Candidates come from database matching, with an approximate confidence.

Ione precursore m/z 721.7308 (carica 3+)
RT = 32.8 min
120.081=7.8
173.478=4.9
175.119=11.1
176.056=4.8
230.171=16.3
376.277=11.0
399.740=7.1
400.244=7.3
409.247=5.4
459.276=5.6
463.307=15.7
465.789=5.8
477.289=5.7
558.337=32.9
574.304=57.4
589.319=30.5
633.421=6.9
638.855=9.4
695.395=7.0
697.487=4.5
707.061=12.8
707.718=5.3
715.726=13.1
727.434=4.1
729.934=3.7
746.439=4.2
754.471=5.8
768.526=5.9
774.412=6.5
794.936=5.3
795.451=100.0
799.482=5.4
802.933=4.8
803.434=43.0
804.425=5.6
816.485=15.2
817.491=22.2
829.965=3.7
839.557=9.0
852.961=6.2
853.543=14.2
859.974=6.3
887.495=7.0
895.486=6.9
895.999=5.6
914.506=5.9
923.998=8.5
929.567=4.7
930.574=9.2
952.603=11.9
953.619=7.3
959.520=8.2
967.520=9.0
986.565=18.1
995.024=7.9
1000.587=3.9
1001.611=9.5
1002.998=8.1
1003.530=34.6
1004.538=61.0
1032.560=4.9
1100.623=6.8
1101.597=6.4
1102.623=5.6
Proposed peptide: [+229.1629]-GTAN[+0.9840]MK[+229.1629]DVLTDLAGAAR
Certainty: 0.99
Other contenders: none
Modified residues: a TMT 6/10/11-plex tag on the N-terminus, deamidation on N4 and a TMT 6/10/11-plex tag on K6
Formula: C86[13C]8H161N23[15N]2O30S
Theoretical neutral mass: 2162.1771 Da
Mass error: -3.0 ppm
Matched intensity: 50%
Bond coverage: 13 of 16
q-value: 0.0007
Organism: Chlamydomonas reinhardtii
Peaks accounted for:
  795.45 y13++
  574.30 b4+
  803.43 b11++
  558.34 y6+
  589.32 b7++
  986.57 y10+
  230.17 cleaved tag
  715.73 precursor-H2O+++
  175.12 y1+
  638.86 b8++
  924.00 b14++
  959.52 b15++
  887.50 y9+
  695.40 b9++
  895.49 b13++
  774.41 y8+
  1101.60 y11+
  859.97 b12++
  852.96 y14++
  459.28 b3+
  729.93 y12++

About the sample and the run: The sample material stems from Chlamydomonas reinhardtii. Sample details: material: extracellular vesicles from culture medium. Peptides were produced with trypsin as the protease. The mass spectrometer used was Orbitrap Fusion, with HCD as the fragmentation method.